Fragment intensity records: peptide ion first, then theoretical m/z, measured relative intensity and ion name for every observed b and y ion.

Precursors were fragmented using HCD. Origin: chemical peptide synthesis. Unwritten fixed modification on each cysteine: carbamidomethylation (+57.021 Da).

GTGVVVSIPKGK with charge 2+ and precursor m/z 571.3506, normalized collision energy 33
[
- Mz: 429.282 | int: 100 | ion: y4
- Mz: 827.535 | int: 67 | ion: y8
- Mz: 728.466 | int: 64 | ion: y7
- Mz: 629.398 | int: 49 | ion: y6
- Mz: 315.166 | int: 35 | ion: b4
- Mz: 414.235 | int: 13 | ion: b5
- Mz: 542.366 | int: 11 | ion: y5
- Mz: 204.134 | int: 9 | ion: y2
- Mz: 159.076 | int: 7 | ion: b2
- Mz: 216.098 | int: 7 | ion: b3
- Mz: 983.625 | int: 7 | ion: y10
- Mz: 492.316 | int: 5 | ion: y10++
- Mz: 332.229 | int: 4 | ion: y3
- Mz: 364.737 | int: 3 | ion: y7++
- Mz: 513.303 | int: 3 | ion: b6
- Mz: 463.805 | int: 2 | ion: y9++
- Mz: 926.603 | int: 2 | ion: y9
- Mz: 147.113 | int: 1 | ion: y1
- Mz: 542.840 | int: 1 | ion: y11++
- Mz: 600.335 | int: 1 | ion: b7
]

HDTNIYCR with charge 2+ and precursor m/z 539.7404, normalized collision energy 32
[
- Mz: 941.415 | int: 100 | ion: y7
- Mz: 826.388 | int: 90 | ion: y6
- Mz: 253.093 | int: 82 | ion: b2
- Mz: 725.340 | int: 18 | ion: y5
- Mz: 498.213 | int: 15 | ion: y3
- Mz: 175.119 | int: 10 | ion: y1
- Mz: 581.268 | int: 9 | ion: b5
- Mz: 611.297 | int: 8 | ion: y4
- Mz: 354.141 | int: 6 | ion: b3
- Mz: 468.184 | int: 6 | ion: b4
- Mz: 335.150 | int: 5 | ion: y2
- Mz: 744.331 | int: 4 | ion: b6
- Mz: 904.362 | int: 1 | ion: b7
]

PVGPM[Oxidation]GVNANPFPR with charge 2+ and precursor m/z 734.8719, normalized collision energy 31
[
- Mz: 815.416 | int: 100 | ion: y7
- Mz: 971.506 | int: 90 | ion: y9
- Mz: 636.811 | int: 69 | ion: y12++
- Mz: 608.301 | int: 68 | ion: y11++
- Mz: 516.293 | int: 57 | ion: y4
- Mz: 1272.615 | int: 41 | ion: y12
- Mz: 272.172 | int: 36 | ion: y2
- Mz: 630.336 | int: 35 | ion: y5
- Mz: 254.150 | int: 26 | ion: b3
- Mz: 197.128 | int: 25 | ion: b2
- Mz: 914.484 | int: 25 | ion: y8
- Mz: 701.373 | int: 24 | ion: y6
- Mz: 175.119 | int: 19 | ion: y1
- Mz: 686.346 | int: 17 | ion: y13++
- Mz: 1118.541 | int: 16 | ion: y10
- Mz: 654.328 | int: 13 | ion: b7
- Mz: 1215.594 | int: 13 | ion: y11
- Mz: 498.238 | int: 11 | ion: b5
- Mz: 953.451 | int: 5 | ion: b10
]

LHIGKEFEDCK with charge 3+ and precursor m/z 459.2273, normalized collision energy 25
[
- Mz: 563.266 | int: 100 | ion: y9++
- Mz: 251.150 | int: 64 | ion: b2
- Mz: 307.143 | int: 49 | ion: y2
- Mz: 506.724 | int: 32 | ion: y8++
- Mz: 535.269 | int: 26 | ion: b9++
- Mz: 631.795 | int: 22 | ion: y10++
- Mz: 698.281 | int: 16 | ion: y5
- Mz: 364.234 | int: 12 | ion: b3
- Mz: 551.213 | int: 10 | ion: y4
- Mz: 827.324 | int: 10 | ion: y6
- Mz: 422.170 | int: 8 | ion: y3
- Mz: 478.213 | int: 7 | ion: y7++
- Mz: 1012.440 | int: 5 | ion: y8
- Mz: 339.700 | int: 4 | ion: b6++
- Mz: 147.113 | int: 3 | ion: y1
- Mz: 349.644 | int: 3 | ion: y5++
- Mz: 413.235 | int: 3 | ion: b7++
- Mz: 421.256 | int: 2 | ion: b4
- Mz: 477.756 | int: 2 | ion: b8++
- Mz: 549.351 | int: 2 | ion: b5
- Mz: 615.285 | int: 1 | ion: b10++
- Mz: 678.393 | int: 1 | ion: b6
]

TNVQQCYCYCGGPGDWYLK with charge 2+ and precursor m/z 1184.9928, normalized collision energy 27
[
- Mz: 216.098 | int: 100 | ion: b2
- Mz: 1152.514 | int: 100 | ion: y10
- Mz: 878.441 | int: 85 | ion: y7
- Mz: 992.484 | int: 83 | ion: y9
- Mz: 1475.608 | int: 77 | ion: y12
- Mz: 315.166 | int: 66 | ion: b3
- Mz: 1315.578 | int: 65 | ion: y11
- Mz: 1638.672 | int: 58 | ion: y13
- Mz: 609.340 | int: 54 | ion: y4
- Mz: 260.197 | int: 43 | ion: y2
- Mz: 935.462 | int: 42 | ion: y8
- Mz: 1926.761 | int: 41 | ion: y15
- Mz: 443.225 | int: 38 | ion: b4
- Mz: 423.260 | int: 33 | ion: y3
- Mz: 571.283 | int: 32 | ion: b5
- Mz: 731.314 | int: 19 | ion: b6
- Mz: 1027.913 | int: 19 | ion: y16++
- Mz: 147.113 | int: 18 | ion: y1
- Mz: 1217.471 | int: 15 | ion: b9
]

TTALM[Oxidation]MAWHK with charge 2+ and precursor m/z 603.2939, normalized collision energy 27
[
- Mz: 502.246 | int: 100 | ion: y8++
- Mz: 1003.485 | int: 81 | ion: y8
- Mz: 819.364 | int: 71 | ion: y6
- Mz: 932.448 | int: 53 | ion: y7
- Mz: 470.251 | int: 50 | ion: y3
- Mz: 203.103 | int: 44 | ion: b2
- Mz: 552.770 | int: 43 | ion: y9++
- Mz: 672.329 | int: 43 | ion: y5
- Mz: 274.140 | int: 36 | ion: b3
- Mz: 466.728 | int: 35 | ion: y7++
- Mz: 284.172 | int: 32 | ion: y2
- Mz: 147.113 | int: 27 | ion: y1
- Mz: 541.288 | int: 25 | ion: y4
- Mz: 387.224 | int: 14 | ion: b4
- Mz: 1059.475 | int: 14 | ion: b9
- Mz: 410.186 | int: 9 | ion: y6++
- Mz: 534.259 | int: 9 | ion: b5
- Mz: 736.337 | int: 6 | ion: b7
- Mz: 1104.533 | int: 3 | ion: y9
]